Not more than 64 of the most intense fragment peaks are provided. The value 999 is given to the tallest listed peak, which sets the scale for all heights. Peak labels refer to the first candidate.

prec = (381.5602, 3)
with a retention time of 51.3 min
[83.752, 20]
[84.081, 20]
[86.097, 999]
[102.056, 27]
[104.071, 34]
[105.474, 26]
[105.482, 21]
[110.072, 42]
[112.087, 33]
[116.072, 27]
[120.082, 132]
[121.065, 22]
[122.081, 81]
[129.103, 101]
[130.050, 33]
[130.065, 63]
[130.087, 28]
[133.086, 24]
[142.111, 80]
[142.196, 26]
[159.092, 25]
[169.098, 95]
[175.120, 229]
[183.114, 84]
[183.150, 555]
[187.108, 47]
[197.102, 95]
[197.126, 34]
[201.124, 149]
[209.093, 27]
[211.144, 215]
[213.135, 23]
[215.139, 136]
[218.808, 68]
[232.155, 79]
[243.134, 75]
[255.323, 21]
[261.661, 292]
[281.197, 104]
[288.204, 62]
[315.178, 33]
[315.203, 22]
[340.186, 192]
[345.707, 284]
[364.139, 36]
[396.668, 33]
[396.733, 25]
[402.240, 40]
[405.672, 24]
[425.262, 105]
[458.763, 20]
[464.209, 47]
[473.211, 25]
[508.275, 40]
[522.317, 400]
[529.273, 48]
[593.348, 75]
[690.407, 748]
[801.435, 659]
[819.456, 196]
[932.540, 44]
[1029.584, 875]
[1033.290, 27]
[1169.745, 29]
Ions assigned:
  175.120 y1 +R
  288.204 y2 +L
  425.262 y3 +H
  213.135 y3(2+)
  522.317 y4 +P
  261.661 y4(2+)
  593.348 y5 +A
  690.407 y6 +P
  345.707 y6(2+)
  819.456 y7 +E
  932.540 y8 +I
  1029.584 y9 +P
  211.144 b2 +IP
  801.435 y7-H2O
  183.150 a2
  169.098 int. PA
  215.139 int. IE-CO
  243.134 int. IE
  340.186 int. PIE
  508.275 int. PIEPA
  86.097 imm L/I
  102.056 imm E
  110.072 imm H
  112.087 imm R-NH3
Top hit: IPIEPAPHLR (firm, 99%)
Chemical formula: C53H87N15O13
Precursor error: -1.8 ppm
Source protein: E3 ubiquitin-protein ligase Midline-1 (MID1, O15344)
Order not fixed by the main ion series: none

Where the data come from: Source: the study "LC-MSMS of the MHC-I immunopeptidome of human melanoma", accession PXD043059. The sample was sourced from Homo sapiens. Sample details: extract: MHC class I immunoprecipitated peptides. The peptides under study were measured in the absence of a protease digestion step. These spectra were measured on orbitrap.